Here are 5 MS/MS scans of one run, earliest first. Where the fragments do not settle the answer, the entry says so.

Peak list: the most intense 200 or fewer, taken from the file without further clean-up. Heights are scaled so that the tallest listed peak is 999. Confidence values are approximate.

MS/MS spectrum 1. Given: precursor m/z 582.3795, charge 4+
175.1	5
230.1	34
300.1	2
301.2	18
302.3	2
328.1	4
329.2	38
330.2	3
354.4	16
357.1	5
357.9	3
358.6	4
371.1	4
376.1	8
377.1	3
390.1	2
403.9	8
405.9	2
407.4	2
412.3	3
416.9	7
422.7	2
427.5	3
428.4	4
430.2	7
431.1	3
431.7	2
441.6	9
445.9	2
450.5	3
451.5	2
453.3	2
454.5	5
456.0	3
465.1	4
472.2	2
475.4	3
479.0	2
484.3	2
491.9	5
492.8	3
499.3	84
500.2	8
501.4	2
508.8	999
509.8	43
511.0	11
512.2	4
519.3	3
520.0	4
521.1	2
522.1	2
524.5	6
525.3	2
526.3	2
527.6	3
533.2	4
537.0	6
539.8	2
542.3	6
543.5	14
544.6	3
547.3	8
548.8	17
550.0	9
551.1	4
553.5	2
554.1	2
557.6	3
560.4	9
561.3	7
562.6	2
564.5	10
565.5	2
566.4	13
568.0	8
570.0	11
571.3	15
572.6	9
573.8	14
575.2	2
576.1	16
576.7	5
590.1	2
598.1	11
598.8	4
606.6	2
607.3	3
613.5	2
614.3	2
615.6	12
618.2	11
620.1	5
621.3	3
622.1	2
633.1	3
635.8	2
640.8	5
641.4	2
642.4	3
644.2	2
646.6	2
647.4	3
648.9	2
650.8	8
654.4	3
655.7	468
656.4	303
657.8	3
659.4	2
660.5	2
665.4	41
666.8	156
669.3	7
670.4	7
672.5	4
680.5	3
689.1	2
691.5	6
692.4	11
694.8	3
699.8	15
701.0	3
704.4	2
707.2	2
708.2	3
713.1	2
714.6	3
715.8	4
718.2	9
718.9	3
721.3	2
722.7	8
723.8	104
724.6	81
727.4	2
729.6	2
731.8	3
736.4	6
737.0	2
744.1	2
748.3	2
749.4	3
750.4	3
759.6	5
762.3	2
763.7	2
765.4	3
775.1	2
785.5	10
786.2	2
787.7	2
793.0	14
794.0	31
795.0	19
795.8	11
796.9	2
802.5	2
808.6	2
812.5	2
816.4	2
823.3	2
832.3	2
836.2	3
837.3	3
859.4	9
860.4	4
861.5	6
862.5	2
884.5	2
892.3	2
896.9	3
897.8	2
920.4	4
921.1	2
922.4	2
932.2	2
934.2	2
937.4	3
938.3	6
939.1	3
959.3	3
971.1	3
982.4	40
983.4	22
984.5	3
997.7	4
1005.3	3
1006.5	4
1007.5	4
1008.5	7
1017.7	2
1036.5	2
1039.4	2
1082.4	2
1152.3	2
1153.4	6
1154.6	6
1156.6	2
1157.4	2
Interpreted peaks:
508.8,y5²⁺
665.4,y8²⁺
666.8,y12³⁺
329.2,b1
499.3,b5²⁺
655.7,b8²⁺
Candidate peptides:
#1 [TMT6plex]-VPVK[TMT6plex]DVVDPSK[TMT6plex]VK[TMT6plex] (prob. 99%)
Modified residues: a TMT 6/10/11-plex tag on the N-terminus, a TMT 6/10/11-plex tag on K4, a TMT 6/10/11-plex tag on K11 and a TMT 6/10/11-plex tag on K13
Chemical formula: C96[13C]16H192N20[15N]4O27
Protein match: Filamin-B (FLNB, O75369)
Measured neutral mass: 2325.489 Da
Order not fixed by the main ion series: P2-D5, V6-D8, P9-K13

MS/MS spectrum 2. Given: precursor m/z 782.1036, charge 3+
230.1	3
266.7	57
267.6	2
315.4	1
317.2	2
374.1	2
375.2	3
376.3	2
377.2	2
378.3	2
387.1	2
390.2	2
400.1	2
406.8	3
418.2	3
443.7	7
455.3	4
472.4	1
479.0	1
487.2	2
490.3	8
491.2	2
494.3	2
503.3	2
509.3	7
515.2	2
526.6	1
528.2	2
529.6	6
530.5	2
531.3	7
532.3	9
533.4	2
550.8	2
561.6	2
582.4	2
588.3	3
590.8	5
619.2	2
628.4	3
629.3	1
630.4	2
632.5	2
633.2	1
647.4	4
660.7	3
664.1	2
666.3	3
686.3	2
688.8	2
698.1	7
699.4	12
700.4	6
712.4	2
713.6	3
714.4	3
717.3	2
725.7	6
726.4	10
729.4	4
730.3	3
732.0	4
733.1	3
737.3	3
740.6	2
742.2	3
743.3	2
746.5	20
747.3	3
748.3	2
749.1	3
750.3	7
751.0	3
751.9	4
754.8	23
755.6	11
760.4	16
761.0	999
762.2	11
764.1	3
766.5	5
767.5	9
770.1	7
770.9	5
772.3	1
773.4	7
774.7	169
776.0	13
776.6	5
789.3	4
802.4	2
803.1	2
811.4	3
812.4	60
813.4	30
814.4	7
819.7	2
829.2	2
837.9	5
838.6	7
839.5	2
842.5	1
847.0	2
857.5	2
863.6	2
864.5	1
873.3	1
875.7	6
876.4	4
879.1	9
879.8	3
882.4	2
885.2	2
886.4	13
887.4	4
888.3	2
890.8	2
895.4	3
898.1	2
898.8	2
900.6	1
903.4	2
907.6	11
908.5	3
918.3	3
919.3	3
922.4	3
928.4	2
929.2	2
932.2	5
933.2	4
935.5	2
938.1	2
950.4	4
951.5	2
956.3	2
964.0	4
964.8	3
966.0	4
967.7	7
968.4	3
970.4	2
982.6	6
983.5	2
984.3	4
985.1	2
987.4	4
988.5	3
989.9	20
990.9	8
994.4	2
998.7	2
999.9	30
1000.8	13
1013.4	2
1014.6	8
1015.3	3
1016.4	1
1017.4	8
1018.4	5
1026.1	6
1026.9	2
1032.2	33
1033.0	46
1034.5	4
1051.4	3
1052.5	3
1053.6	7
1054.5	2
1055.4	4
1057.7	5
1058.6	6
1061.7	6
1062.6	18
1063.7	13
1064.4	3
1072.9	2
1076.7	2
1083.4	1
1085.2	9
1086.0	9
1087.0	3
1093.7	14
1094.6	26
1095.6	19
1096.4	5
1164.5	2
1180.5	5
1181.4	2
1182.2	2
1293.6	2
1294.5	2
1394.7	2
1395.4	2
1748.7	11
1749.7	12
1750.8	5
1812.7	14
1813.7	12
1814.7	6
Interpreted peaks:
266.7,y2²⁺
Candidate peptides:
#1 [TMT6plex]-STIGGQIMYLTGM[Oxidation]VDK[TMT6plex]R (prob. 75%)
#2 [TMT6plex]-STIGGQIM[Oxidation]YLTGMVDK[TMT6plex]R (prob. 15%)
The peaks do not settle the modification site.
Protein match: Eukaryotic peptide chain release factor GTP-binding subunit ERF3A (GSPT1, P15170)
Measured neutral mass: 2343.289 Da

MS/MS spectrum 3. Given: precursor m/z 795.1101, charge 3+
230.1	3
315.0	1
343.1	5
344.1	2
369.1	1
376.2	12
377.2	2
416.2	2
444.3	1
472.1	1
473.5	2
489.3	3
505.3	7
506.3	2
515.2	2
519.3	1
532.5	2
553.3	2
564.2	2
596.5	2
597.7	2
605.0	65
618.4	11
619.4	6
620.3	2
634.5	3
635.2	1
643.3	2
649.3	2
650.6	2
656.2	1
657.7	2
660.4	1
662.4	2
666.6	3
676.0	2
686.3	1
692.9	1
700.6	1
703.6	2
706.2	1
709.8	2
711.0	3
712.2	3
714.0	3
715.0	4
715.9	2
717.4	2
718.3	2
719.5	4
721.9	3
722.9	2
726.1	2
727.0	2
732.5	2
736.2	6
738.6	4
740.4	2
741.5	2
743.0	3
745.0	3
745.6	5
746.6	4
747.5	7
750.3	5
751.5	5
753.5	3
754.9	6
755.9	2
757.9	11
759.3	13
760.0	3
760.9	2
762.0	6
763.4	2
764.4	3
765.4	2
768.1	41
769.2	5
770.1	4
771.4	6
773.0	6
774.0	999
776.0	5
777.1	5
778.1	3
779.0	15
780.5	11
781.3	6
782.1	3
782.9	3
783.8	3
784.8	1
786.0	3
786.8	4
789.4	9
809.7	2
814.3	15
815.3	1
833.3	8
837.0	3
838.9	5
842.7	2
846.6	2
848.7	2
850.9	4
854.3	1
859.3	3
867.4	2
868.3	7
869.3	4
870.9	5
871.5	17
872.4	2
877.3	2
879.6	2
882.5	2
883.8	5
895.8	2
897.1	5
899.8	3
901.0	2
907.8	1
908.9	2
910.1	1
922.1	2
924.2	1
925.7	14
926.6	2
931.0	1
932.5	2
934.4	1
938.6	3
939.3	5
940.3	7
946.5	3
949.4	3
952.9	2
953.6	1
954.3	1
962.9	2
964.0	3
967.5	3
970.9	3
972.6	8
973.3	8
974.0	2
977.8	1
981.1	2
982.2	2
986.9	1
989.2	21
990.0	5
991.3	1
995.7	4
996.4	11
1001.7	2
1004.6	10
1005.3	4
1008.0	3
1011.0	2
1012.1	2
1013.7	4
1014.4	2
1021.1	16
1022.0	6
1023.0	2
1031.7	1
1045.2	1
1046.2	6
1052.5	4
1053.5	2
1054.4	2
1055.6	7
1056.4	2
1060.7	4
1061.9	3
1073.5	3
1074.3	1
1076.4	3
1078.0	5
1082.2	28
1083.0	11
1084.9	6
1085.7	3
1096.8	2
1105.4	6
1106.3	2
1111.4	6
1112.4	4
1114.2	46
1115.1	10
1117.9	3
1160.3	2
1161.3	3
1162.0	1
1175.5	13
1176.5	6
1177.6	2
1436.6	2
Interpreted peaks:
605.0,y8²⁺
Candidate peptides:
#1 [TMT6plex]-ITM[Oxidation]QNLNDRLASYLEK[TMT6plex] (prob. 90%)
Modified residues: a TMT 6/10/11-plex tag on the N-terminus, oxidation on M3 and a TMT 6/10/11-plex tag on K16
Chemical formula: C98[13C]8H177N25[15N]2O32S
Protein match: Keratin, type I cytoskeletal 13 (KRT13, P13646)
Measured neutral mass: 2382.308 Da
Order not fixed by the main ion series: I1-D8, R9-K16

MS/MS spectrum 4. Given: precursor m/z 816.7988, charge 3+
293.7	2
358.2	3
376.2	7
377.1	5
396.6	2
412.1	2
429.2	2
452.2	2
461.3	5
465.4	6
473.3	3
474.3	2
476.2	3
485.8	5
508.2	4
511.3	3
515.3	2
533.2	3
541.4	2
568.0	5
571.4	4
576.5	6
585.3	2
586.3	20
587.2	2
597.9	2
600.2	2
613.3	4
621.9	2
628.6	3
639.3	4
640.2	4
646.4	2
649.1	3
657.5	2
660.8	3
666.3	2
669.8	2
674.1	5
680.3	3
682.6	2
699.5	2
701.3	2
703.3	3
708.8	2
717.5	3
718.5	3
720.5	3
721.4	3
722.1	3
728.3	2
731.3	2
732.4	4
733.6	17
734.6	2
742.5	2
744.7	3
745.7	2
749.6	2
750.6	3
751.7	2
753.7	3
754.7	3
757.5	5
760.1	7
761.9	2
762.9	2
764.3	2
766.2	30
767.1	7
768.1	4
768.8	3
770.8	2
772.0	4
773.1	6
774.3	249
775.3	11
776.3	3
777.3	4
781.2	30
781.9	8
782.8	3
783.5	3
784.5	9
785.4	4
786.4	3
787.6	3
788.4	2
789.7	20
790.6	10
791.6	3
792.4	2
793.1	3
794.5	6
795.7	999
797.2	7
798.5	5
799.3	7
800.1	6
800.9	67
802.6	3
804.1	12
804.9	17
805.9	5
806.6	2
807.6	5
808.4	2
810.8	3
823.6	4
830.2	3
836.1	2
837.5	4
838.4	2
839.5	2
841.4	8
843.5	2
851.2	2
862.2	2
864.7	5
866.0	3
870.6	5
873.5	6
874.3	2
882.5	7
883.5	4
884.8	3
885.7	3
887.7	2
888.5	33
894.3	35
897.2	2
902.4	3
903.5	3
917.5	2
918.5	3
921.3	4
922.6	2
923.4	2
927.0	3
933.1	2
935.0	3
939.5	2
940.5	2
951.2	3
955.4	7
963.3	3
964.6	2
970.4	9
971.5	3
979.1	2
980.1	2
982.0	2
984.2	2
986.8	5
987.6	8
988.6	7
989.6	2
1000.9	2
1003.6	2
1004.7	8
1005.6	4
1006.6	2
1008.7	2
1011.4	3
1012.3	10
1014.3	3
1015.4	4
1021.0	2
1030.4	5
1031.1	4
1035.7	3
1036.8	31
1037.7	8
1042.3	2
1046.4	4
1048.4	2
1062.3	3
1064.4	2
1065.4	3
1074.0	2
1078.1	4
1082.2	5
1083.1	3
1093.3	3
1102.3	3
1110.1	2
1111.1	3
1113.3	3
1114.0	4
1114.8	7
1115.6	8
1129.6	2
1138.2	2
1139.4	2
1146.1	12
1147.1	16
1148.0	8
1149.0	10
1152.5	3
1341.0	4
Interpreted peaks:
1036.8,y17²⁺
774.3,b6 or y11²⁺
Candidate peptides:
#1 [TMT6plex]-M[Oxidation]VGGIAQIIAAQEEM[Oxidation]LRK[TMT6plex] (prob. 60%)
Measured neutral mass: 2447.375 Da

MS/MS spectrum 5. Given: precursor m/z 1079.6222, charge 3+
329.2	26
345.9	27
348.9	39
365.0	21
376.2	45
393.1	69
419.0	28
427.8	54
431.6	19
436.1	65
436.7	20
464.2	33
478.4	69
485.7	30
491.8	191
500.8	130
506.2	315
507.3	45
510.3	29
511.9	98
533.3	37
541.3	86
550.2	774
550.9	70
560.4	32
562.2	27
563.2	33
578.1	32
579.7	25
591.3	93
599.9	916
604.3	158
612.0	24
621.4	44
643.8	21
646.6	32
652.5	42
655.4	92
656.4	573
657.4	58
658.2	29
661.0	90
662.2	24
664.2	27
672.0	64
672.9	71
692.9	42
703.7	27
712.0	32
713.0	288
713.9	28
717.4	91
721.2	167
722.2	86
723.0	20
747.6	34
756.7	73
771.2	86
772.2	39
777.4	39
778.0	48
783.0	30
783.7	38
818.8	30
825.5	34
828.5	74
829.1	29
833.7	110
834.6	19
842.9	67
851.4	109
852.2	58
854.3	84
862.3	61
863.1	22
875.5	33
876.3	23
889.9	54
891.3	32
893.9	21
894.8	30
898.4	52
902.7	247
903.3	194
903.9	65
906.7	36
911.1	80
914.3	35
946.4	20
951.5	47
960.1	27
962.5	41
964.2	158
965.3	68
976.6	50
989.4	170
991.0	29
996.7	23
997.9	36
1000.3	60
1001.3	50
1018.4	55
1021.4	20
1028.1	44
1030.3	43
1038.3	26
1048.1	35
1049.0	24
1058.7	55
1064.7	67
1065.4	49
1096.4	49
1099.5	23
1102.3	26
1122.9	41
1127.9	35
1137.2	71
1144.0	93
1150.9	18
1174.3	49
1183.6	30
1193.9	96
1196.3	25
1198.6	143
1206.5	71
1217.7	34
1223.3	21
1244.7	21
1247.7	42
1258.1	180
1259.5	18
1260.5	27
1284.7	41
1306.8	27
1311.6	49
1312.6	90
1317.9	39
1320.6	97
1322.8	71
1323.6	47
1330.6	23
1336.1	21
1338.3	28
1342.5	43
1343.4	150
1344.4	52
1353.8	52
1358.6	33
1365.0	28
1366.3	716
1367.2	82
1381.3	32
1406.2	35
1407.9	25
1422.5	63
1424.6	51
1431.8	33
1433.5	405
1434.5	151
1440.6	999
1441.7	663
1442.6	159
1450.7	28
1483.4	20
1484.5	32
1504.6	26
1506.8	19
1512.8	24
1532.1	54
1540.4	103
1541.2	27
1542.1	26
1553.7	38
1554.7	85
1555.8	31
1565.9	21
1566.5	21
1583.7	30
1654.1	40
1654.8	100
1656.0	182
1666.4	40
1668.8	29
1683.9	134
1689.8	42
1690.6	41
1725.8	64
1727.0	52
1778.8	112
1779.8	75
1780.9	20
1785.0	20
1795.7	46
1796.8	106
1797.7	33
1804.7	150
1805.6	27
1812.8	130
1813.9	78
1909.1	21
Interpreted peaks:
376.2,y1
591.3,y3
851.4,y5
964.2,y6
1206.5,y8
1343.4,y9
1440.6,y10
1553.7,y11
1654.8,y12
1725.8,y13
1812.8,y14
1366.3,y23²⁺
393.1,b1
506.2,b2
771.2,b5
500.8,b7²⁺
1099.5,b8
550.2,b8²⁺
1198.6,b9
599.9,b9²⁺
1311.6,b10
656.4,b10²⁺
713.0,b11²⁺
1683.9,b14
1796.8,b15
1193.9,b20²⁺
1258.1,b21²⁺
833.7,b14-H2O²⁺
1778.8,b15-H2O
854.3,b6-H2O or y13-H2O²⁺
507.3,b2 isotope
772.2,b5 isotope
852.2,y5 isotope
965.3,y6 isotope
1344.4,y9 isotope
1441.7,y10 isotope
1727.0,y13 isotope
1779.8,b15-H2O isotope
1797.7,b15 isotope
1813.9,y14 isotope
Candidate peptides:
#1 [TMT6plex]-YLPPATQVVLISATLPHEILEMTNK[TMT6plex] (prob. 99%)
Modified residues: a TMT 6/10/11-plex tag on the N-terminus and a TMT 6/10/11-plex tag on K25
Chemical formula: C143[13C]8H248N32[15N]2O41S
Protein match: Eukaryotic initiation factor 4A-III (EIF4A3, P38919)
Measured neutral mass: 3235.845 Da
Order not fixed by the main ion series: P3-A5, T6-Q7, E18-I19, T23-N24

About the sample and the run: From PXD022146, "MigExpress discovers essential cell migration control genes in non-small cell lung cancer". The sample originates from Homo sapiens. Sample details: material: cultured cells (cell lysate); medium: RPMI with 10% FBS. Protease used: trypsin. Spectra were acquired by CID fragmentation; the instrument was Orbitrap Fusion Lumos. Low-resolution MS/MS; allow 0.5 m/z on fragment masses.